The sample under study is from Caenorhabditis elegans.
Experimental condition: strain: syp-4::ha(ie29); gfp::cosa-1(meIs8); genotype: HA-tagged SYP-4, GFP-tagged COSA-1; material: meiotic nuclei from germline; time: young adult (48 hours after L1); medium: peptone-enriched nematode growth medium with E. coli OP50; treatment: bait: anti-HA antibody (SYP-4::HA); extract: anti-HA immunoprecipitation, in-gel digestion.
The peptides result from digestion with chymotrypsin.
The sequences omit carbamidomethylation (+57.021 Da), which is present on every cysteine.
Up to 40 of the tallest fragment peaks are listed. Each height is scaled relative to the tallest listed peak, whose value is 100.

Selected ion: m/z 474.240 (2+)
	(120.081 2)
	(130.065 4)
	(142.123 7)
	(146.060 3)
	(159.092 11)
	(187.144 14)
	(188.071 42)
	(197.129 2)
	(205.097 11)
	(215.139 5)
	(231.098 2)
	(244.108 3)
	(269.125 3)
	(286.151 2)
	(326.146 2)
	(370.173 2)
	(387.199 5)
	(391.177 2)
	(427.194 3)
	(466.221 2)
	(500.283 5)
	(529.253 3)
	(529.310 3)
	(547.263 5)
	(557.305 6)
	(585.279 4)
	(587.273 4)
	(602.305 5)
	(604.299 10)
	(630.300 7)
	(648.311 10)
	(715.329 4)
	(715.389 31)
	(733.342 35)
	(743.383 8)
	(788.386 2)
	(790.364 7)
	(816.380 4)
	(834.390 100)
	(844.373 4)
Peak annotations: y1 (205.097) | y2 (391.177) | y4 (604.299) | y5 (733.342) | y6 (834.390) | b2 (215.139) | b4 (500.283) | b5 (557.305) | b6 (743.383) | y4-NH3 (587.273) | y5-H2O (715.329) | y6-H2O (816.380) | b2-H2O (197.129) | a2 (187.144) | a5 (529.310) | a6 (715.389) | internal TE (231.098) | internal GW (244.108) | internal ER (286.151) | internal TER (387.199) | internal ERGW (529.253) | W immonium (159.092)
Likeliest peptide: ITERGWW (99%)
Calculated mass: 946.4661 Da
Bond coverage: 6 of 6
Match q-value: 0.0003
From protein: 2-oxoisovalerate dehydrogenase subunit alpha, mitochondrial (bckd-1A, O45924)
Taxon: Caenorhabditis elegans
Observed mass: 946.465 Da